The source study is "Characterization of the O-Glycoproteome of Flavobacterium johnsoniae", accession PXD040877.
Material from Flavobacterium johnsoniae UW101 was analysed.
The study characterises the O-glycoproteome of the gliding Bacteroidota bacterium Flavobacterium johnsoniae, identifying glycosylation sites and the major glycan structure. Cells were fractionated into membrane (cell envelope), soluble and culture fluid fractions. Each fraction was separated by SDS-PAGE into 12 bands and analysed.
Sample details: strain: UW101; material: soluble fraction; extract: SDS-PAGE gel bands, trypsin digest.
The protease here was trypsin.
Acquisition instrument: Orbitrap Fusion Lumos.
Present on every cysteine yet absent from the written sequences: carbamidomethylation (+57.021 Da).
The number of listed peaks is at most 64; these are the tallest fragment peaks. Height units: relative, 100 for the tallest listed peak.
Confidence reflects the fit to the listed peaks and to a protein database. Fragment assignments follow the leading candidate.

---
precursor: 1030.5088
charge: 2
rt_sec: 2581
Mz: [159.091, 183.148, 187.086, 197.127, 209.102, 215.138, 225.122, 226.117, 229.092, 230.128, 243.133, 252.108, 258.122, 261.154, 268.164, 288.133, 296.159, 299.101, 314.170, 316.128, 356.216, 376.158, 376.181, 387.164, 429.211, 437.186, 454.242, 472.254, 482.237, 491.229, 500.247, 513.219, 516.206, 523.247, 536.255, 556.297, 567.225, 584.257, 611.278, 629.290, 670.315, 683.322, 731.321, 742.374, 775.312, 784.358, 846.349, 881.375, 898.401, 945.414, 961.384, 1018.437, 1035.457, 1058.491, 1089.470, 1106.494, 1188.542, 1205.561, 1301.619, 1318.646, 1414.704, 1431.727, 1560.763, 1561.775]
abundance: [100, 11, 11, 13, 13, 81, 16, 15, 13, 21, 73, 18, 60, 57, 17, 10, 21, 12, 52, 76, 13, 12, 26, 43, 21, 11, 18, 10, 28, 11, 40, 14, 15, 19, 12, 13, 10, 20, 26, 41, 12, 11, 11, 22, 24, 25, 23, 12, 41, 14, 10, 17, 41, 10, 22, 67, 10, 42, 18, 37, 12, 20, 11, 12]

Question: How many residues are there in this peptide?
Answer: Peptide length = 17 residues.

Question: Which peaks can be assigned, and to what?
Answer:
159.09,imm W
209.10,int(AH)
215.14,a2+
225.12,b2-H2O+
229.09,int(NN)
230.13,int(AW-CO)
243.13,b2+
252.11,int(HN)
258.12,int(AW)
261.15,y2+
288.13,int(WE-CO)
296.16,b3-H2O+
314.17,b3+
316.13,int(WE)
356.22,int(EIL)
376.16,int(NNF)
376.18,y3+
387.16,int(AWE)
429.21,int(WEI)
437.19,int(AHNN)
472.25,a4+
482.24,b4-H2O+
500.25,b4+
513.22,int(HNNF)
523.25,y4+
611.28,b5-H2O+
629.29,b5+
670.32,y5+
742.37,b6+
784.36,y6+
881.38,y7-NH3+
898.40,y7+
1018.44,y8-NH3+
1035.46,y8+
1089.47,y9-NH3+
1106.49,y9+
1188.54,y10-NH3+
1205.56,y10+
1301.62,y11-NH3+
1318.65,y11+
1414.70,y12-NH3+
1431.73,y12+
1560.76,y13+
1561.78,y13+ M+1

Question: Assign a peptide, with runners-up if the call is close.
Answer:
#1 ELAWEILVAHNNFFDNK	0.99